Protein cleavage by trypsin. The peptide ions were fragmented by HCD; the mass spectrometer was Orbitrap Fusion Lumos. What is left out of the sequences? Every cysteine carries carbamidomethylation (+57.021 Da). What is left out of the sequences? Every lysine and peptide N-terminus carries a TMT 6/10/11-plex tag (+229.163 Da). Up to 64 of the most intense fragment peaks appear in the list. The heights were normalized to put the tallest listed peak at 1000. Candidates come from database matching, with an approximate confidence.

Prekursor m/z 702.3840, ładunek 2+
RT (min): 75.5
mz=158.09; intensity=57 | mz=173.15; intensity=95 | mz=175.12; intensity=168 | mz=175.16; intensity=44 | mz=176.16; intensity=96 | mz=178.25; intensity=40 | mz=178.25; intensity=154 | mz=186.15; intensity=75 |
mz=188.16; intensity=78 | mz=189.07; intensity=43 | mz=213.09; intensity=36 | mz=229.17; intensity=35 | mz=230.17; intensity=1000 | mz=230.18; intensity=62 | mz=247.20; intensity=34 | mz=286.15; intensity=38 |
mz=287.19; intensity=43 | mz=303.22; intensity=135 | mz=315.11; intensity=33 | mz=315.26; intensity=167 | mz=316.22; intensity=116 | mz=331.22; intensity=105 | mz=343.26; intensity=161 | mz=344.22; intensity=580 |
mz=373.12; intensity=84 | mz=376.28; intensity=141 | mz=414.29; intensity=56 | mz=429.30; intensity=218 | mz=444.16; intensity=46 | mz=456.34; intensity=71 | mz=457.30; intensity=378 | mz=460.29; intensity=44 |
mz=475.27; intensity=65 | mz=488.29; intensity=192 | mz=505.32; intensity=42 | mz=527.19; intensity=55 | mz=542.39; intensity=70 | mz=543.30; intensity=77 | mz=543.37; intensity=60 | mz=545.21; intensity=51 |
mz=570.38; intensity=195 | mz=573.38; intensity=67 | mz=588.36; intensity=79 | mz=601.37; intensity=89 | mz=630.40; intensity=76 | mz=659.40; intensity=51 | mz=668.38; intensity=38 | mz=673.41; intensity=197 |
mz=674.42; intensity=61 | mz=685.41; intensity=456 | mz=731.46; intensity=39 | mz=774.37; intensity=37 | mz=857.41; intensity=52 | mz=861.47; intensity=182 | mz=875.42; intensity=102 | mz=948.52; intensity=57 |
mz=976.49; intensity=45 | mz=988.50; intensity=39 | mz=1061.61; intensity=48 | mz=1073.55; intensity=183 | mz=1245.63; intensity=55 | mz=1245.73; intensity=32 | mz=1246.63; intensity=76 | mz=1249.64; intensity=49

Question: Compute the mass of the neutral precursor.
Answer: Neutral mass: 1402.753 Da; formula: (m/z − 1.00728) × 2.

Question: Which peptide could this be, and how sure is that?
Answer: TPDCATLLGAR - 0.99

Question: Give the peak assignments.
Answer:
ion	m/z
y(1)+ +R	175.12
y(6)+	630.40
y(8)+ +CA	861.47
y(9)+ +D	976.49
y(10)+ +P	1073.55
b(1)+ +T	331.22
b(3)+ +PD	543.30
b(5)+ +CA	774.37
b(6)+ +T	875.42
b(7)+ +L	988.50
y(1)-NH3+	158.09
y(3)-NH3+	286.15
b(6)-H2O+	857.41
a(1)+	303.22
intact tag	230.17